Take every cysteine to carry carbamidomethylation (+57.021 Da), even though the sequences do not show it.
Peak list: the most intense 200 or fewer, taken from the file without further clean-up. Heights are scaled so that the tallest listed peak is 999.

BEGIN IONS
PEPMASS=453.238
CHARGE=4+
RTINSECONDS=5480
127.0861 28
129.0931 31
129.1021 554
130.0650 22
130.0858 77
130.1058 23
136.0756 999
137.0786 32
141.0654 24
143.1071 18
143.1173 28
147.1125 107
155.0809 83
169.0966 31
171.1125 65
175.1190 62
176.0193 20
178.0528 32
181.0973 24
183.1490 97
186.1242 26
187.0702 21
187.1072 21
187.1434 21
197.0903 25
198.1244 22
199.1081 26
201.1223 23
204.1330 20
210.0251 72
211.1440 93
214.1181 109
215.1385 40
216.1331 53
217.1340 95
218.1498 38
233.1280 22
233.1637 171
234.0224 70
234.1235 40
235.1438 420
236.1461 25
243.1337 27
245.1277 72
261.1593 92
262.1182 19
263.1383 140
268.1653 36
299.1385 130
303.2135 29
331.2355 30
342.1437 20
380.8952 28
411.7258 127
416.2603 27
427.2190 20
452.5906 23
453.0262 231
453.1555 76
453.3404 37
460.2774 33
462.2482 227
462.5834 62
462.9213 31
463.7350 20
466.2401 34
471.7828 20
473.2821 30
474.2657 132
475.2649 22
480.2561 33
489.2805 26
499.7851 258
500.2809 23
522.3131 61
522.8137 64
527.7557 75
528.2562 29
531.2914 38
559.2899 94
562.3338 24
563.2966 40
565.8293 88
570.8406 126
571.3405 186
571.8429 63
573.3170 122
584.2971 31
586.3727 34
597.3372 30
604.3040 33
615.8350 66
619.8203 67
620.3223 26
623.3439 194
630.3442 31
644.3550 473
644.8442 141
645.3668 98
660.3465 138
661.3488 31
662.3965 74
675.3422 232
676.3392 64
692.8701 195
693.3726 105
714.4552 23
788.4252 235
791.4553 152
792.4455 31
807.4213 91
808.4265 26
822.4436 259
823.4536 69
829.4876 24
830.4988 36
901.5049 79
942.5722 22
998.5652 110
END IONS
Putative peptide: VYYPGLASHPQHELAK [confident]
PTMs: none
Calculated monoisotopic mass: 1808.9210 Da
Bond coverage: 11 of 15
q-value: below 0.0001
Organism: Pseudomonas aeruginosa
Residues the ladder does not order: V1-Y2, P4-G5, A7-S8, P10-Q11
Annotation: int(PG-28) (127.09); y_1-18 (129.10); y_1-17 (130.09); y_1-18 iso1 (130.11); immonium Y (136.08); immonium Y iso1 (137.08); int(GL-28) (143.12); y_1 (147.11); int(PG) (155.08); int(GL) (171.11); y_2-17 (201.12); int(EL-28) (215.14); y_2 (218.15); a_2 (235.14); a_2 iso1 (236.15); int(EL) (243.13); b_2-18 (245.13); b_2 (263.14); int(PGL) (268.17); y_3 (331.24); y_7^2 (411.73); y_4 (460.28); y_13^3 (462.25); y_13^3 iso1 (462.58); y_13^3 iso2 (462.92); y_8^2 (480.26); y_10^2 (559.29); int(PGLASH) (563.30); y_5 (597.34); y_11^2 (615.84); b_6-18 (675.34); int(PQHELA) (676.34); y_13^2 (692.87); y_13^2 iso1 (693.37); y_7 (822.44); y_7 iso1 (823.45)
Further peaks fit a co-eluting peptide: VNFPIIADADRK, charge 3, m/z 453.58; its peaks: b_2 (214.12); y_2 (303.21); y_4 (489.28); y_5 (604.30); y_7 (788.43); y_8 (901.50); y_9 (998.57)

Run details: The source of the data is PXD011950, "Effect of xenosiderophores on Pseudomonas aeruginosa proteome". Species sampled: Pseudomonas aeruginosa PAO1. Cells lysed by sonication; protein precipitated with ammonium acetate in methanol, reduced, alkylated and digested with trypsin; nanoLC-MS/MS on an EASY-nLC 1000 with a Q Exactive Plus, label-free shotgun proteomics. Conditions of this sample: strain: PAO1; material: cell lysate; medium: iron-starvation medium. The proteins were cleaved with trypsin.